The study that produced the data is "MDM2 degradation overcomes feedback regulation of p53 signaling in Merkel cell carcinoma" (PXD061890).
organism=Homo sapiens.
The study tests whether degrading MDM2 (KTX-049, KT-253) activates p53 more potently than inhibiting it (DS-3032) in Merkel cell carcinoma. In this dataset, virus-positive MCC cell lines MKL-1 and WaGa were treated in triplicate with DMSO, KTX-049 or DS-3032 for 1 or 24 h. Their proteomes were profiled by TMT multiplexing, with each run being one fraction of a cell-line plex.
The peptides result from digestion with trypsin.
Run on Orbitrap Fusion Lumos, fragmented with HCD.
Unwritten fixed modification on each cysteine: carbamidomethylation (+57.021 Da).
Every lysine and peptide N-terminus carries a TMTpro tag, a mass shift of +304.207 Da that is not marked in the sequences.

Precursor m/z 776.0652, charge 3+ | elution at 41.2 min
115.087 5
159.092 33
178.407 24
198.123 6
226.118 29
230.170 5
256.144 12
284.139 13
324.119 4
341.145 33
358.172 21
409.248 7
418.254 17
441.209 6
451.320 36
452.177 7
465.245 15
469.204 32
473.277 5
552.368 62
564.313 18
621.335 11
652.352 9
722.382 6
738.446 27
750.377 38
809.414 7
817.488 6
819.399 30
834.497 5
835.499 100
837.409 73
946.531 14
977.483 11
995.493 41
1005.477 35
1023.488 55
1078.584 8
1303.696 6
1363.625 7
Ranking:
1. CVGESWPQDQPWTK [0.99]
PTMs: only the fixed ones | Theoretical neutral mass: 2325.1709 Da | Precursor error: +1.2 ppm | Explained intensity: 90% | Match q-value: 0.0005 | Source protein: Interferon regulatory factor 3 (IRF3, Q14653) | Location: 347-360
Peak assignments:
159.092	immonium W
198.123	int PQ-28
226.118	int PQ
256.144	int WP-28
284.139	int WP
341.145	int PQD
409.248	y(4)-18^2
418.254	y(4)^2
451.320	y(1)
465.245	b(1)
469.204	int PQDQ
473.277	y(5)-18^2
552.368	y(2)
564.313	b(2)
621.335	b(3)
652.352	y(8)^2
722.382	a(4)
738.446	y(3)
750.377	b(4)
809.414	a(5)
817.488	y(4)-18
819.399	b(5)-18
835.499	y(4)
837.409	b(5)
946.531	y(5)-17
995.493	a(6)
1005.477	b(6)-18
1023.488	b(6)
1078.584	y(6)
1303.696	y(8)
1363.625	b(9)